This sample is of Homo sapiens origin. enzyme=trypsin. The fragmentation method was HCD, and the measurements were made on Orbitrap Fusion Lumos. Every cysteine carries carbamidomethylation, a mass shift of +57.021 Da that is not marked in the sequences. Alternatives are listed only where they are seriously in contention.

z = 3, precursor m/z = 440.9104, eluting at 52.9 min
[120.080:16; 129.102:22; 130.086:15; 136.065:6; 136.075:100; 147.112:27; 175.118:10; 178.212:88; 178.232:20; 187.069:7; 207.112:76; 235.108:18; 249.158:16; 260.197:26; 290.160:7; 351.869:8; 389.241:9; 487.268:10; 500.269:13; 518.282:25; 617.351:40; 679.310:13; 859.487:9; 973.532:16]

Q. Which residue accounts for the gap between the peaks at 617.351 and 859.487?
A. The separation is 242.136, consistent with lysine (K) with a diglycine remnant of ubiquitin at residue mass 242.138.

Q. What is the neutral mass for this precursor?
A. Taking the proton mass 1.00728 off the m/z and then multiplying by 3 gives 1319.709 Da.

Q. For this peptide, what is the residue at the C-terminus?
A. Lysine, K.

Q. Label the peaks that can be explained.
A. 136.075: imm(Y), 207.112: a2, 617.351: y5, 147.112: y1, 260.197: y2, 518.282: y4, 129.102: y1-H2O, 235.108: b2, 973.532: y7, 130.086: y1-NH3, 500.269: y4-H2O, 487.268: y7^2, 389.241: y3, 859.487: y6

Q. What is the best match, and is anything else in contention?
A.
1. AYINK[+114.0429]VEELK, confident, 99%

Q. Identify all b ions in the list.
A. b2.

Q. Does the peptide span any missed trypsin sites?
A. Zero missed sites.